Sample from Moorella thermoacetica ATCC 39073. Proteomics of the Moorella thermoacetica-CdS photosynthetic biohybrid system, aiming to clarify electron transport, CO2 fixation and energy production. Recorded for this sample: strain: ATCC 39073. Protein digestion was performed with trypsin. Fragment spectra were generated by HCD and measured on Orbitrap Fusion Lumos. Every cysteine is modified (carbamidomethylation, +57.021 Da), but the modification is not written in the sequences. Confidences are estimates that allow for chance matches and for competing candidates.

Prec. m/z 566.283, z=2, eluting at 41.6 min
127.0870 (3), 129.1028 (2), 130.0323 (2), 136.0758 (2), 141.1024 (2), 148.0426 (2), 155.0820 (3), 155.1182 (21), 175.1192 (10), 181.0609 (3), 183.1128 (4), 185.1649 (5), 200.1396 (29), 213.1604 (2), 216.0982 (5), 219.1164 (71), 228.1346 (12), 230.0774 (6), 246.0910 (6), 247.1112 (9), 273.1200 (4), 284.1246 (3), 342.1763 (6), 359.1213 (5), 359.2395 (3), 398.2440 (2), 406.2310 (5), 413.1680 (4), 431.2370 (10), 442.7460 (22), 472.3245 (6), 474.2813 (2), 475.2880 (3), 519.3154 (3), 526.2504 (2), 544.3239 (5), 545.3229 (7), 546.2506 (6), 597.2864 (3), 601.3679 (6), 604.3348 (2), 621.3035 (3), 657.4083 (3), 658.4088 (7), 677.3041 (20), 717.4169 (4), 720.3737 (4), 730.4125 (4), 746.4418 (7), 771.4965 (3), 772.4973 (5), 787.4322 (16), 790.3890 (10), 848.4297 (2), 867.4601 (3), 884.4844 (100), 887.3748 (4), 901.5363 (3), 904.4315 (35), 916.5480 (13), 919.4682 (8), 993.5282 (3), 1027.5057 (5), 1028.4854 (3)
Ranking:
  NINIMDAQGR (secure, 99%)
Modifications: none
Theoretical neutral mass: 1130.5502 Da
Intensity explained: 23%
Order taken from the database: N1-I2, M5-D6, A7-G9
What each peak is:
127.0870 3 ?
129.1028 2 ?
130.0323 2 ?
136.0758 2 ?
141.1024 2 ?
148.0426 2 ?
155.0820 3 ?
155.1182 21 ?
175.1192 10 y_1
181.0609 3 ?
183.1128 4 ?
185.1649 5 ?
200.1396 29 a_2
213.1604 2 ?
216.0982 5 ?
219.1164 71 ?
228.1346 12 b_2
230.0774 6 ?
246.0910 6 ?
247.1112 9 ?
273.1200 4 ?
284.1246 3 ?
342.1763 6 b_3
359.1213 5 ?
359.2395 3 ?
398.2440 2 ?
406.2310 5 ?
413.1680 4 ?
431.2370 10 y_4
442.7460 22 ?
472.3245 6 ?
474.2813 2 ?
475.2880 3 ?
519.3154 3 ?
526.2504 2 ?
544.3239 5 ?
545.3229 7 ?
546.2506 6 ?
597.2864 3 ?
601.3679 6 ?
604.3348 2 ?
621.3035 3 ?
657.4083 3 ?
658.4088 7 ?
677.3041 20 y_6
717.4169 4 ?
720.3737 4 ?
730.4125 4 ?
746.4418 7 ?
771.4965 3 ?
772.4973 5 ?
787.4322 16 ?
790.3890 10 y_7
848.4297 2 ?
867.4601 3 ?
884.4844 100 ?
887.3748 4 ?
901.5363 3 ?
904.4315 35 y_8
916.5480 13 ?
919.4682 8 ?
993.5282 3 ?
1027.5057 5 ?
1028.4854 3 ?
Likely interfering peptide: M[+15.9949]VPGEEIAIR/2 at m/z 565.80, with 247.1112 -> b_2; 359.2395 -> y_3; 472.3245 -> y_4; 601.3679 -> y_5; 730.4125 -> y_6; 787.4322 -> y_7; 884.4844 -> y_8